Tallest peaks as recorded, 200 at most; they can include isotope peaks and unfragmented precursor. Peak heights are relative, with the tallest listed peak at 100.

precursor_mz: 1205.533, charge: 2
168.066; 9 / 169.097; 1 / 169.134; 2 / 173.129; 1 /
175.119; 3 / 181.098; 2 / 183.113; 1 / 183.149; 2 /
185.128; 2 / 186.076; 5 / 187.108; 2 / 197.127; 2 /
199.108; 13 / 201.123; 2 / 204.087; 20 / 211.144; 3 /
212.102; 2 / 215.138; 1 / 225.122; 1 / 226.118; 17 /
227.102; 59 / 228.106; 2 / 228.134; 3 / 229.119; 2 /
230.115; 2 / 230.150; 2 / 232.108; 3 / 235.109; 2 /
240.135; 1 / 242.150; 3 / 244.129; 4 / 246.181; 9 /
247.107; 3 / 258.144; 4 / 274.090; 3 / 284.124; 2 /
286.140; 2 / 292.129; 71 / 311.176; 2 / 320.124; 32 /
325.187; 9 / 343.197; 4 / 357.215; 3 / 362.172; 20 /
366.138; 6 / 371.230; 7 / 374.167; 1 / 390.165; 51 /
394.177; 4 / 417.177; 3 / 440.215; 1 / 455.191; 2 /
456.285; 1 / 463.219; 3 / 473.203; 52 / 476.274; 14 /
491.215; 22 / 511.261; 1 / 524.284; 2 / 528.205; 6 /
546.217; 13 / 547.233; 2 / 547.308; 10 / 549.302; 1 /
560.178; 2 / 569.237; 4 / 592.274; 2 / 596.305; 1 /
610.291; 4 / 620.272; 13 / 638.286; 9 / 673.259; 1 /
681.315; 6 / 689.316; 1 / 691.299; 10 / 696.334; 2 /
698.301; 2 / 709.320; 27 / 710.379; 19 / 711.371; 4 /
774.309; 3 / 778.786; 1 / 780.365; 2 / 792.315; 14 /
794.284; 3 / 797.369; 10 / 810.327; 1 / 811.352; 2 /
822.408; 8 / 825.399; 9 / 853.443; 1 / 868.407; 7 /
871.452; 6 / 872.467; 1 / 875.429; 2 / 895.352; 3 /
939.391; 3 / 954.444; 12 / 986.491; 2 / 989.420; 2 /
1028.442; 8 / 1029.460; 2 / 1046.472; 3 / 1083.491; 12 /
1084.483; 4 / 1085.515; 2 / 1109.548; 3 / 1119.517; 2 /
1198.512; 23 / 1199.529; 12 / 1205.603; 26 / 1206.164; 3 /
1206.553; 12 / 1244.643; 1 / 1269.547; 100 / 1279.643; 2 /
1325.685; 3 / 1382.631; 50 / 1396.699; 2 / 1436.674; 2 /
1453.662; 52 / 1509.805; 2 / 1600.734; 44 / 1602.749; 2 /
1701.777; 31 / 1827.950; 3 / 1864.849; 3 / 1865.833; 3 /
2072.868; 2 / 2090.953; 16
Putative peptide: [Carbamidomethyl]-DFPEYTFAIADEEDYATEVK, uncertain, 55%; else D[Carbamidomethyl]FPEYTFAIADEEDYATEVK, outside chance, 15%
Same sequence; the site is what is uncertain.
Fragment assignments under the best match: 185.13 [internal AI], 199.11 [internal PE-CO], 201.12 [internal EV-CO], 227.10 [internal PE], 228.11 [internal PE iso1], 229.12 [internal EV], 235.11 [internal YA], 246.18 [y2+], 292.13 [a2+], 320.12 [b2+], 357.22 [y3-H2O+], 390.17 [internal PEY], 417.18 [b3+], 476.27 [y4+], 491.22 [internal PEYT], 528.21 [b4-H2O+], 546.22 [b4+], 547.31 [y5+], 638.29 [internal PEYTF], 709.32 [internal PEYTFA], 710.38 [y6+], 792.32 [b6-H2O+], 810.33 [b6+], 825.40 [y7+], 939.39 [b7-H2O+], 954.44 [y8+], 1028.44 [b8+], 1083.49 [y9+], 1119.52 [y19++], 1198.51 [y10+], 1269.55 [y11+], 1382.63 [y12+], 1453.66 [y13+], 1600.73 [y14+], 1701.78 [y15+], 1864.85 [y16+], 2090.95 [y18+]

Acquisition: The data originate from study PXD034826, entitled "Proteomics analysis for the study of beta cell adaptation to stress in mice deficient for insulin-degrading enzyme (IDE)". Species of origin: Mus musculus. Experimental condition: strain: NOD; material: pancreatic islets. Cleaved with trypsin. Instrument = timsTOF. Charge deconvolution was applied to those fragments whose charge was readable.